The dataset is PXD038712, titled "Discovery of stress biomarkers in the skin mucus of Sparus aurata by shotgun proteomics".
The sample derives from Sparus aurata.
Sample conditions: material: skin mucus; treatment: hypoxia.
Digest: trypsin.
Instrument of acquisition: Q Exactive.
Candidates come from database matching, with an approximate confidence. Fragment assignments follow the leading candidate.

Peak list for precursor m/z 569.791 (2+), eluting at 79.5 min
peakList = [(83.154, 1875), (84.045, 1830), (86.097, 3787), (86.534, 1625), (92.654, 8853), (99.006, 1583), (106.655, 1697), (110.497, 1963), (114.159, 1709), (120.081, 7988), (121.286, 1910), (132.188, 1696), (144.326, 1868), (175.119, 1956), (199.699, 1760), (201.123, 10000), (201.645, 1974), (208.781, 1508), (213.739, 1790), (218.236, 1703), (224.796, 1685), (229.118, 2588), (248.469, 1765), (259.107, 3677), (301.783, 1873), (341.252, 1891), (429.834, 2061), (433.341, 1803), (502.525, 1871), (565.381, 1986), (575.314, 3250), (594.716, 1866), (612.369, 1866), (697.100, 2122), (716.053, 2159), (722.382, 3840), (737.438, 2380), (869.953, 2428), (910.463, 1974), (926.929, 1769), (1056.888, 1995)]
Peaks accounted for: 175.119 y1, 575.314 y5, 722.382 y6, 910.463 y8, 229.118 b2, 201.123 a2, 84.045 immonium E-H2O, 86.097 immonium L/I, 120.081 immonium F
Putative peptide: DLSTFTEVAR, probability 90%
Chemical formula: C49H79N13O18; Intensity explained: 35%; Cleavages seen: 4 of 9; From protein: Plakophilin 3a (PKP3, A0A671U3G5); Residues: 634-643; Taxon: Sparus aurata; Measured neutral mass: 1137.567 Da; Residues the ladder does not order: D1-L2, S3-T4, T6-A9